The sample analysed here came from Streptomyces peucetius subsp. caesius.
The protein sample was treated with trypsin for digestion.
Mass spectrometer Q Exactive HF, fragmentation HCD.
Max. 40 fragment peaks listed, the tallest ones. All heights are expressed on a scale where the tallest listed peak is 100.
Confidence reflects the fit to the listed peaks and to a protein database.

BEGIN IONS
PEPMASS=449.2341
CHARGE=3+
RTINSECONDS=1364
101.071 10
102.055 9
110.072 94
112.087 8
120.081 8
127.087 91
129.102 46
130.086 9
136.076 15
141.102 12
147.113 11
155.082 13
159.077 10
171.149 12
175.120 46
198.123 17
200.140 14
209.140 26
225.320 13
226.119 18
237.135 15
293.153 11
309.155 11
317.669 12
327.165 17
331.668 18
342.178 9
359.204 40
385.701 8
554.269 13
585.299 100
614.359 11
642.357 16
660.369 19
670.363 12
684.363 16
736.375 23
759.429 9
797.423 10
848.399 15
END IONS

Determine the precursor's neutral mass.
The m/z less the proton mass (1.00728), all multiplied by 3, is 1344.680 Da.

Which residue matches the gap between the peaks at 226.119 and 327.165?
Gap: 101.046 | Match: threonine (T) | Residue mass: 101.048

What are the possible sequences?
[Carbamidomethyl]-PATPTHVPEPSR (85%)

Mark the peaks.
y1 175.120; y3 359.204; y5 585.299; y5²⁺ 293.153; y6 684.363; b1 155.082; b2 226.119; b3 327.165; b6²⁺ 331.668; y3-NH3 342.178; b3-H2O 309.155; a1 127.087; a2 198.123; int(HV-CO) 209.140; int(HV) 237.135; imm E 102.055; imm H 110.072; imm R-NH3 112.087

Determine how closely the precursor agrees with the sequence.
The m/z should be 449.2335 in theory, so the error is +1.4 ppm.

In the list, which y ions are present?
y1, y3, y5 and y6.

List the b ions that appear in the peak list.
b1, b2, b3 and b6.

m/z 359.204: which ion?
The peak at m/z 359.204 comes from y3, that is, the last 3 residues (PSR), charge 1+.